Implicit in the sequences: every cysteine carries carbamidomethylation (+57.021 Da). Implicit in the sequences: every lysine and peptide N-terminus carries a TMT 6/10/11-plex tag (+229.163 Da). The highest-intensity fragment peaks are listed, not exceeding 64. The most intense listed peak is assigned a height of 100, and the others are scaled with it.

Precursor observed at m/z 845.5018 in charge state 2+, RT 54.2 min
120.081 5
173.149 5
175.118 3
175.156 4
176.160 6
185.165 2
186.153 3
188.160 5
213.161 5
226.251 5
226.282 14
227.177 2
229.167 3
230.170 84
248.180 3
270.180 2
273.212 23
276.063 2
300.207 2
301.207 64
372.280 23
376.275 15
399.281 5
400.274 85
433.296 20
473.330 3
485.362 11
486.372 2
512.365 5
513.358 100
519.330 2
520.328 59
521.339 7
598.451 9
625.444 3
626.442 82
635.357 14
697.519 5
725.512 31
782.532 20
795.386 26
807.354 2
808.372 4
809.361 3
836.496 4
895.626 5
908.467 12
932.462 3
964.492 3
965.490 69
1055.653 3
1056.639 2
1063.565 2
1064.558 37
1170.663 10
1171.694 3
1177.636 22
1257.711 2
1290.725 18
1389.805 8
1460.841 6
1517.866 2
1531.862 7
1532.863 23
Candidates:
1) AVLLVGLCDSGK, probability 99%
Molecular formula: C69[13C]8H134N16[15N]2O21S | Calculated monoisotopic mass: 1688.9901 Da | Share of listed intensity explained: 85% | Bonds covered: 11 of 11 | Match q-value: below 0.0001 | Source protein: Signal recognition particle receptor subunit beta (SRPRB, Q9Y5M8) | Order taken from the database: none
Ion assignments: 185.165 internal-VL-CO, 213.161 internal-VL, 227.177 internal-LL, 230.170 tag ion, 270.180 internal-LVG, 273.212 a1, 276.063 internal-CD, 301.207 b1, 372.280 a2, 376.275 y1, 400.274 b2, 433.296 y2, 485.362 a3, 513.358 b3, 520.328 y3, 598.451 a4, 626.442 b4, 635.357 y4, 697.519 a5, 725.512 b5, 782.532 b6, 795.386 y5, 836.496 precursor-H2O++, 908.467 y6, 965.490 y7, 1055.653 b8, 1064.558 y8, 1170.663 b9, 1177.636 y9, 1257.711 b10, 1290.725 y10, 1389.805 y11

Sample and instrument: Taxonomy: Homo sapiens. Sample conditions: strain: SaOS-2; material: osteosarcoma cells; tmt mix: MST4 overexpression and empty vector control, three replicates each. The peptides result from digestion with trypsin. Run on Orbitrap Fusion, fragmented with HCD.